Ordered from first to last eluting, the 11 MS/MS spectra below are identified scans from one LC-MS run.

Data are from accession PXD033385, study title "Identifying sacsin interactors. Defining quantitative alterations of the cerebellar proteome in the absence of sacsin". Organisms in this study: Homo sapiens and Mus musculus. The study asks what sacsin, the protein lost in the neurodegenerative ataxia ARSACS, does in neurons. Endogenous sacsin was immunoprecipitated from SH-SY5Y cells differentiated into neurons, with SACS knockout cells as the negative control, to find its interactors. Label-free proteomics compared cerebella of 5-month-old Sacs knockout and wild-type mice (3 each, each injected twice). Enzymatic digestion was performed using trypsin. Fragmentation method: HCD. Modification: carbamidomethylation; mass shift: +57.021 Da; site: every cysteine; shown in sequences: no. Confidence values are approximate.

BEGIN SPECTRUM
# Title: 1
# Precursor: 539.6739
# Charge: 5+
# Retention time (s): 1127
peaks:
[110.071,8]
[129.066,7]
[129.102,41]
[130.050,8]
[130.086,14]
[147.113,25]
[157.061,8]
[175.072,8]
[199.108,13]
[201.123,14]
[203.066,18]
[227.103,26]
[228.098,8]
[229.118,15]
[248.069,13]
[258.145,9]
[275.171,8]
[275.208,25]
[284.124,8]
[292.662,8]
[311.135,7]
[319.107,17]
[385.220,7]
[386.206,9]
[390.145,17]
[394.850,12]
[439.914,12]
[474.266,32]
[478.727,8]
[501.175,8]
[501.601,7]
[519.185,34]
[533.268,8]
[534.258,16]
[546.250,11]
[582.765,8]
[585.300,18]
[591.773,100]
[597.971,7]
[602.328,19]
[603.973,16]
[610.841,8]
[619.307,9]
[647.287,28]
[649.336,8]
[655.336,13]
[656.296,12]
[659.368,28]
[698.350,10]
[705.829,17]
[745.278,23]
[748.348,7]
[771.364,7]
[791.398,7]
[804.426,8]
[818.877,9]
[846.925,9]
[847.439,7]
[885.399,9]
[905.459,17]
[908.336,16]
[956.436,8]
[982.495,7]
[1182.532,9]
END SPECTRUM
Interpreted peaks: y1-H2O (129.102), y1-NH3 (130.086), y1 (147.113), a2 (175.072), b2 (203.066), y2-NH3 (258.145), y2 (275.171), int(PGE) (284.124), y3-H2O (385.220), y3-NH3 (386.206), y4 (474.266), y5-NH3 (585.300), y5 (602.328), b18 3+ (603.973), b20 3+ (655.336), b21 3+ (698.350), y7-NH3 (771.364), b18 2+ (905.459), b20 2+ (982.495)
Potential peptides:
1) SDAEGKPARQGKLEVEGGPGEQAQQK (prob. 90%)
Share of listed intensity explained: 31%; Protein's organism: Mus musculus

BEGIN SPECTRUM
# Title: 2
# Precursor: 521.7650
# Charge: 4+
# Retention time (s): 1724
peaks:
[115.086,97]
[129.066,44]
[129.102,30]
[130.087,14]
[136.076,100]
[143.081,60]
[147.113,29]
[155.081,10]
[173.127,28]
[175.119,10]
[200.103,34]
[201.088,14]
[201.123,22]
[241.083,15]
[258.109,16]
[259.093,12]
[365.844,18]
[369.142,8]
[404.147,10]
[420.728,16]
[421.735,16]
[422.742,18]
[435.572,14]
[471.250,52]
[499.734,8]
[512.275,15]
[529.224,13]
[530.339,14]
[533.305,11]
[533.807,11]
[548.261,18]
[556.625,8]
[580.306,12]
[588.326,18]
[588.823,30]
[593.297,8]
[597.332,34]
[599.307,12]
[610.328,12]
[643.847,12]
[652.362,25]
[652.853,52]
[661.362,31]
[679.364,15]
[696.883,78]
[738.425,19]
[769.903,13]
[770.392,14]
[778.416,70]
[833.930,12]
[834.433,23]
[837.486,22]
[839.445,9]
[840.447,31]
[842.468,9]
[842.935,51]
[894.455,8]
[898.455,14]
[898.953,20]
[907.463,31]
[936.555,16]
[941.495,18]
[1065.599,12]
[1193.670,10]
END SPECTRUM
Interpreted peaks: a2 (115.086), int(AG) (129.066), y1-H2O (129.102), y1-NH3 (130.087), immonium Y (136.076), b2 (143.081), y1 (147.113), b3 (200.103), int(AE) (201.088), int(EE-H2O) (241.083), int(QE) (258.109), int(EE) (259.093), b6 (529.224), y9 2+ (533.305), y9 2+ isotope (533.807), y10-H2O 2+ (588.326), y10-NH3 2+ (588.823), y5-NH3 (593.297), y10 2+ (597.332), y5 (610.328), y11-H2O 2+ (652.362), y11-NH3 2+ (652.853), y11 2+ (661.362), y12 2+ (696.883), y6 (738.425), y13-NH3 2+ (769.903), y13 2+ (778.416), y14-H2O 2+ (833.930), y14-NH3 2+ (834.433), y7 (837.486), y14 2+ (842.935), y15-H2O 2+ (898.455), y15-NH3 2+ (898.953), y15 2+ (907.463), y8 (936.555), y9 (1065.599), y10 (1193.670)
Potential peptides:
1) AAGAEEYAQQEVVKRSYGK (prob. 99%)
Share of listed intensity explained: 72%; Protein's organism: Mus musculus

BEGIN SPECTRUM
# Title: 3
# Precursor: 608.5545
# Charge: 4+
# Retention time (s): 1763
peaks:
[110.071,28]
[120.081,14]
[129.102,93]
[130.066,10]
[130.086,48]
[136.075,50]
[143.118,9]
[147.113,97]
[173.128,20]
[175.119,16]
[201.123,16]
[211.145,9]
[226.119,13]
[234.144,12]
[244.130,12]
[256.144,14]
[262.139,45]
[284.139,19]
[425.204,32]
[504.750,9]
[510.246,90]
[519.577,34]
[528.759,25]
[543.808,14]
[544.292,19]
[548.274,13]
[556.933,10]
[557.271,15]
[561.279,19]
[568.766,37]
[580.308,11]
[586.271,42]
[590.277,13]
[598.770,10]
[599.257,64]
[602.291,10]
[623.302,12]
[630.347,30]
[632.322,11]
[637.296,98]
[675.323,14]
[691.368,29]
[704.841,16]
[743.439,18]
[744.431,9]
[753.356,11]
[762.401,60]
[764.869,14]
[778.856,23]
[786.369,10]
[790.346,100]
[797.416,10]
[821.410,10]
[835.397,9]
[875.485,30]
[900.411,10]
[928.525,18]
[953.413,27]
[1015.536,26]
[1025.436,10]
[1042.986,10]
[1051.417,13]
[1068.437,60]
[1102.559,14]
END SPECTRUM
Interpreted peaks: immonium H (110.071), y1-H2O (129.102), y1-NH3 (130.086), immonium Y (136.075), y1 (147.113), y4-NH3 2+ (201.123), y2 (234.144), b10 3+ (425.204), b12 3+ (519.577), y19 4+ (528.759), b13 3+ (557.271), b9 2+ (568.766), b10 2+ (637.296), y7 (691.368), y8 (762.401), b12 2+ (778.856), y15 2+ (797.416), b13 2+ (835.397), y9 (875.485), b18 2+ (1042.986)
Potential peptides:
1) RYTCEQAARHPWIAGDTALSK (prob. 90%)
Share of listed intensity explained: 45%; Protein's organism: Mus musculus

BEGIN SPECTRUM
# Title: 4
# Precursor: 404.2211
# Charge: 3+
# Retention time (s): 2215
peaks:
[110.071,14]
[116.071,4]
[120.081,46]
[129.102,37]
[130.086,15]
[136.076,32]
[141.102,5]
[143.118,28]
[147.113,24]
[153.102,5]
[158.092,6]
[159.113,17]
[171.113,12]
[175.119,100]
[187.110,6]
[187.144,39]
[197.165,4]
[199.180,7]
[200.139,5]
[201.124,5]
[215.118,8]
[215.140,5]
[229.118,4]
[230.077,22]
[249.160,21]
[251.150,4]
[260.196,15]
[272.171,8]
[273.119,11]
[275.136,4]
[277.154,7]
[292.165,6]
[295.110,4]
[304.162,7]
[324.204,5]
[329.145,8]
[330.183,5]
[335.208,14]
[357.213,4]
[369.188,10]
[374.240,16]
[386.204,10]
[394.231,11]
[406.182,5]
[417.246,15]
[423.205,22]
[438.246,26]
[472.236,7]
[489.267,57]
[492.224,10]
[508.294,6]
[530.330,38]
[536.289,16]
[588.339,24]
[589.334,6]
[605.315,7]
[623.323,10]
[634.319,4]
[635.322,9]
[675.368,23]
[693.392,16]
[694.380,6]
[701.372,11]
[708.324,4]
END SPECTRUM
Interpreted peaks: y1-H2O (129.102), y1-NH3 (130.086), immonium Y (136.076), y1 (147.113), y2 (260.196), b2-NH3 (275.136), b2 (292.165), int(VDN) (329.145), y3-NH3 (357.213), y3 (374.240), b3-NH3 (406.182), b3 (423.205), y4-NH3 (472.236), y4 (489.267), a4 (508.294), b4 (536.289), y5 (588.339), b5-H2O (605.315), b5 (623.323), y6 (675.368)
Potential peptides:
1) KYMLSVDNLK (prob. 99%)
Share of listed intensity explained: 36%

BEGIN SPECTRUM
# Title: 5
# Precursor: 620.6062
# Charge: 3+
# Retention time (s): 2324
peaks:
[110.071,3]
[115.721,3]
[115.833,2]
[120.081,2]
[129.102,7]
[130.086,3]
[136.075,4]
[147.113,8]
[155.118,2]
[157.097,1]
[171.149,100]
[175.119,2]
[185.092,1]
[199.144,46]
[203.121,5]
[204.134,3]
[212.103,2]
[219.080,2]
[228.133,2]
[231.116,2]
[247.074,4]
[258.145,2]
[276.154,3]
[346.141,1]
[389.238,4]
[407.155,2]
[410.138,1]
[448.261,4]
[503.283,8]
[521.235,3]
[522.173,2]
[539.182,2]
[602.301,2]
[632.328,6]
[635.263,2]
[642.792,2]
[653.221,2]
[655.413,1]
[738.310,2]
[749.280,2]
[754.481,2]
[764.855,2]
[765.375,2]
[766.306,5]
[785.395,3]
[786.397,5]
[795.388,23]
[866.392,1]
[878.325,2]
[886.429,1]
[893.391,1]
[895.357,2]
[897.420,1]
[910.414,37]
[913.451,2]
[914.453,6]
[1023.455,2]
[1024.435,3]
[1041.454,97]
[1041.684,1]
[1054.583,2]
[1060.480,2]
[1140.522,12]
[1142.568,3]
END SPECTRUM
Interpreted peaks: immonium H (110.071), immonium F (120.081), y1-H2O (129.102), y1-NH3 (130.086), y1 (147.113), y11 2+ (642.792), y13 2+ (764.855), y7 (886.429), y9 (1060.480)
Potential peptides:
1) ESDPFHSSSSDDFFKK (prob. 90%)
Share of listed intensity explained: 6%; Protein's organism: Mus musculus
Probable co-eluting peptide: VVMDYENLEK/2 at m/z 620.30, with b2 (199.144), y2 (276.154), y3 (389.238), y4 (503.283), y5 (632.328), y6 (795.388), y7 (910.414), y8 (1041.454), y9 (1140.522)

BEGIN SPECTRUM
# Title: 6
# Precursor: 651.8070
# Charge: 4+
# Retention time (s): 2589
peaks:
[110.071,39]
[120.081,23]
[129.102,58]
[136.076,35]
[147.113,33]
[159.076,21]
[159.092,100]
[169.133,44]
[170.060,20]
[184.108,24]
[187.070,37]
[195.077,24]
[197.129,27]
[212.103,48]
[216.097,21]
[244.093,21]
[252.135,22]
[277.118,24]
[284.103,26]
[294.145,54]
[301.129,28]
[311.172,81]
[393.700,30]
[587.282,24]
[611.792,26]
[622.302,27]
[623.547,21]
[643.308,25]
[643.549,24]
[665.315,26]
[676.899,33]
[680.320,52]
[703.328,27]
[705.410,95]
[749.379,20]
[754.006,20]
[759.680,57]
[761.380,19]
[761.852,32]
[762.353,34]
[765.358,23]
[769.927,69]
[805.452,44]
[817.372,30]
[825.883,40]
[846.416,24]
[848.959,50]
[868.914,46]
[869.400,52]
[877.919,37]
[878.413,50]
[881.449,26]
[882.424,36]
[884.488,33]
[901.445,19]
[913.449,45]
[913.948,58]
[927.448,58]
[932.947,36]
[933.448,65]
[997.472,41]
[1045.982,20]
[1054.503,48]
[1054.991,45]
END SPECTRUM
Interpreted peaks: immonium H (110.071), y1-H2O (129.102), immonium Y (136.076), y1 (147.113), immonium W (159.092), a2 (184.108), b2-NH3 (195.077), b2 (212.103), b3-NH3 (294.145), b3 (311.172), y10 2+ (611.792), y15 3+ (622.302), y16 3+ (665.315), y11 2+ (680.320), y17 3+ (703.328), y12 2+ (761.852), y12 2+ isotope (762.353), y18 3+ (765.358), y13-NH3 2+ (817.372), y13 2+ (825.883), y14 2+ (882.424), y15 2+ (932.947), y15 2+ isotope (933.448), y16 2+ (997.472), y17-NH3 2+ (1045.982)
Potential peptides:
1) NPVWNETLQYHGITEEDM(ox)QRK (prob. 99%)
Share of listed intensity explained: 42%; Protein's organism: Mus musculus

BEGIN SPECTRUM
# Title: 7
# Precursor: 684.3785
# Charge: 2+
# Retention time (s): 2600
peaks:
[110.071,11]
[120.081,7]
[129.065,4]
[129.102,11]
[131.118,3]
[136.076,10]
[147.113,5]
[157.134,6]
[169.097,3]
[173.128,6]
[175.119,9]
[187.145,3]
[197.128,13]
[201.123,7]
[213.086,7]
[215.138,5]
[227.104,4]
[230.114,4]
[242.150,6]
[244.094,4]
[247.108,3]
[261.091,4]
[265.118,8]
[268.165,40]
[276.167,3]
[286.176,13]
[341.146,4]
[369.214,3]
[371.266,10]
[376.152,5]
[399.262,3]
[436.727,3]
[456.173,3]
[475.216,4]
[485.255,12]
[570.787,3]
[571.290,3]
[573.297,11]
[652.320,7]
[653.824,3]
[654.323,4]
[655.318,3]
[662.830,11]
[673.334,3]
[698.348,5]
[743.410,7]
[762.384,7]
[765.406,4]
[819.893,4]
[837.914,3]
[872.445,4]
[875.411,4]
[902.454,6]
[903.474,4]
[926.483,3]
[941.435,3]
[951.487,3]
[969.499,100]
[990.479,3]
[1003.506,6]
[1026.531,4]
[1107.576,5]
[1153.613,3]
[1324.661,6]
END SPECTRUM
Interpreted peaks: int(PA) (169.097), y1 (175.119), a2 (187.145), b2-H2O (197.128), b2 (215.138), int(PE) (227.104), b3-H2O (268.165), y2 (276.167), b3 (286.176), a4 (371.266), b4 (399.262), y8 2+ (436.727), y9 2+ (485.255), y5 (573.297), y7 (743.410), y8 (872.445), y9-H2O (951.487), y9 (969.499), y11 (1153.613)
Potential peptides:
1) LTAIPEGIPAETR (prob. 99%)
Share of listed intensity explained: 52%; Protein's organism: Mus musculus

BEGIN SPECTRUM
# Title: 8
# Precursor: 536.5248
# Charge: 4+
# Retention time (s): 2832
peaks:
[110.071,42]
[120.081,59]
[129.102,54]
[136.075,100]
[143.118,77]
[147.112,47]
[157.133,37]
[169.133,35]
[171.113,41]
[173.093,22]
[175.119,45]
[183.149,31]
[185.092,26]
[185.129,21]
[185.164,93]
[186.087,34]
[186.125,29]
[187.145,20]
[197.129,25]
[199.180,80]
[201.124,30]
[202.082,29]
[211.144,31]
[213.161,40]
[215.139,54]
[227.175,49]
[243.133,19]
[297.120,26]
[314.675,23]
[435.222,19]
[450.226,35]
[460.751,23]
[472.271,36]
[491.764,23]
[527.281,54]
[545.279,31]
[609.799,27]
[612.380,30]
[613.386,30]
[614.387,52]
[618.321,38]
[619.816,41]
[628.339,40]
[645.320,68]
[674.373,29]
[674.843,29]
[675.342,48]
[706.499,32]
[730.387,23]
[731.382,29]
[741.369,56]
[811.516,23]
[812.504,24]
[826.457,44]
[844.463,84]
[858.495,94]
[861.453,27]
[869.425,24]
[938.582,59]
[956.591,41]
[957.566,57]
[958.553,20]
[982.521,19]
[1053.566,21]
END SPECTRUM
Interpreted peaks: immonium F (120.081), y1 (175.119), b4 (472.271), y10 2+ (545.279), y11 2+ (609.799), y6 (618.321), y12 2+ (645.320), y14 2+ (730.387), b7 (741.369), y8 (861.453)
Potential peptides:
1) ARPFPDGLAEDIDKGEVSAR (prob. 90%)
Share of listed intensity explained: 16%

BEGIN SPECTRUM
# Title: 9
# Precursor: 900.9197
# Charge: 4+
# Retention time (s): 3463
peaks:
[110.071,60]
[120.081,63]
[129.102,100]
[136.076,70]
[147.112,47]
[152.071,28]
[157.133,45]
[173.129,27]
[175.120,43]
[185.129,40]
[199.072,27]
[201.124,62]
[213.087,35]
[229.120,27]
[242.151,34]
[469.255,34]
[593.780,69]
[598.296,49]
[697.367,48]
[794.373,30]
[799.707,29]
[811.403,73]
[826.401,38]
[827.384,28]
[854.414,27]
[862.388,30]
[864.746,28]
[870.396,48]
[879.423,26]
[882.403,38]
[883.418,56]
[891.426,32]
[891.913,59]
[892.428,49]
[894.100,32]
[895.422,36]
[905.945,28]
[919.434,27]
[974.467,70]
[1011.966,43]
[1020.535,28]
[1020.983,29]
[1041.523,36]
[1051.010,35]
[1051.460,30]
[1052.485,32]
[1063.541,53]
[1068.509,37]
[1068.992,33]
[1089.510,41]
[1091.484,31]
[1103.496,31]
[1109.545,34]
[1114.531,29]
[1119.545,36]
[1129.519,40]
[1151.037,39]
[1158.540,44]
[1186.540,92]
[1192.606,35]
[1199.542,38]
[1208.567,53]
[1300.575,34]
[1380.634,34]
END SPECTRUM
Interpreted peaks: immonium H (110.071), immonium F (120.081), immonium Y (136.076), int(SI-CO) (173.129), y1 (175.120), b2-H2O (199.072), int(SI) (201.124), int(PD) (213.087), int(VE) (229.120), int(LQ) (242.151), y3 (469.255), y9 2+ (593.780), y4 (598.296), y5 (697.367), y6-NH3 (794.373), y6 (811.403), y7 (974.467), b18-H2O 2+ (1011.966), b18 2+ (1020.983), b19-H2O 2+ (1068.509), b19-NH3 2+ (1068.992), y8 (1089.510), b10-H2O (1119.545), b20 2+ (1151.037), y9 (1186.540), b21-NH3 2+ (1199.542), y10 (1300.575), y23 2+ (1380.634)
Potential peptides:
1) ESVLQFHPQANIEAHHDSIM(ox)NPDYNVEFFR (prob. 90%)
Share of listed intensity explained: 48%; Protein's organism: Mus musculus

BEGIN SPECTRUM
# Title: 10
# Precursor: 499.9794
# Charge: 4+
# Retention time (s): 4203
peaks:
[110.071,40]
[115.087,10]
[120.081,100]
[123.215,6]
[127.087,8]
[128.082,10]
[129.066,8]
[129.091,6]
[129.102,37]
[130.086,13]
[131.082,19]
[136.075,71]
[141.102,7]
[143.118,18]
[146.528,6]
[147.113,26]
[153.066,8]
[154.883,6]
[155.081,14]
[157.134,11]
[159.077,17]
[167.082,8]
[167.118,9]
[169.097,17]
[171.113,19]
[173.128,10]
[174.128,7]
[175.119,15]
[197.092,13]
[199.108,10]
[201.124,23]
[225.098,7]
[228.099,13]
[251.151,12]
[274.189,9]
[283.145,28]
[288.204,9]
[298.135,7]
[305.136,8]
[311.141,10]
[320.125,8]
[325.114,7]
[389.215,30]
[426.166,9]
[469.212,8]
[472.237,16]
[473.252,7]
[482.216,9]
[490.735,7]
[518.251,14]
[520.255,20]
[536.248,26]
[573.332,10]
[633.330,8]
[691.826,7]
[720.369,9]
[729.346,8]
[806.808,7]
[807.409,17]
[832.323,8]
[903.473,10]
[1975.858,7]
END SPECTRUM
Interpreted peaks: immonium F (120.081), y1-H2O (129.102), y1-NH3 (130.086), int(SA-CO) (131.082), immonium Y (136.075), y1 (147.113), int(SA) (159.077), y2-NH3 (201.124), a2 (283.145), b2 (311.141), int(FGD) (320.125), y4 (389.215), b3 (426.166), y11-NH3 2+ (518.251), y5 (536.248), y7 (720.369), y8 (807.409), b7 (832.323)
Potential peptides:
1) YFDSFGDLSSASAIM(ox)GNAK (prob. 90%)
Share of listed intensity explained: 50%

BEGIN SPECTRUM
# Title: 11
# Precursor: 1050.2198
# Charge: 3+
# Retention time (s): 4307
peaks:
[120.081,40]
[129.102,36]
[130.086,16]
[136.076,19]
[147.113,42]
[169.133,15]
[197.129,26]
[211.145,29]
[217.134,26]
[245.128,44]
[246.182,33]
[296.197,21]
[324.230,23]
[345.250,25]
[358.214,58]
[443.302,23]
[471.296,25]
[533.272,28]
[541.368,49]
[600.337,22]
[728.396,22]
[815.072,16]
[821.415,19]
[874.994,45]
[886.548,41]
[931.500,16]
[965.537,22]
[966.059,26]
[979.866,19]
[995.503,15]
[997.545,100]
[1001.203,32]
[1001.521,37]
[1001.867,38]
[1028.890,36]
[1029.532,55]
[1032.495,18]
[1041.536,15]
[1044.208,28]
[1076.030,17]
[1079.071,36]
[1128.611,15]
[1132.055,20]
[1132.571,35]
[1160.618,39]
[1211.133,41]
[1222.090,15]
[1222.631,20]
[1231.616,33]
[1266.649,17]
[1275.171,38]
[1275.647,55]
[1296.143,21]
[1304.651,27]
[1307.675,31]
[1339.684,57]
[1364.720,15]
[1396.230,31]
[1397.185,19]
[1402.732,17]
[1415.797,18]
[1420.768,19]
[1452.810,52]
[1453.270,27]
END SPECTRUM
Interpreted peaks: immonium F (120.081), y1-H2O (129.102), y1-NH3 (130.086), immonium Y (136.076), y1 (147.113), int(PV-CO) (169.133), int(PV) (197.129), int(PL) (211.145), a2 (217.134), b2 (245.128), y2 (246.182), int(PVV) (296.197), int(PLI) (324.230), y3 (345.250), b3 (358.214), a4 (443.302), b4 (471.296), y5 (541.368), b5 (600.337), b6 (728.396), b13-H2O 2+ (821.415), y8 (886.548), y17 2+ (997.545), y25 3+ (1001.203), prec-CH4SO 3+ (1028.890), prec-H2O 3+ (1044.208), y18 2+ (1079.071), y19-CH4SO 2+ (1128.611), b18 2+ (1132.055), y19 2+ (1160.618), y20 2+ (1211.133), b20-H2O 2+ (1222.090), y21-NH3 2+ (1266.649), y21 2+ (1275.171), b21-NH3 2+ (1296.143), b21 2+ (1304.651), y22 2+ (1339.684), y23 2+ (1396.230), b23 2+ (1402.732)
Potential peptides:
1) FPLIEQTYYPNHREM(ox)LTLPTFPVVVK (prob. 99%)
Share of listed intensity explained: 64%; Protein's organism: Mus musculus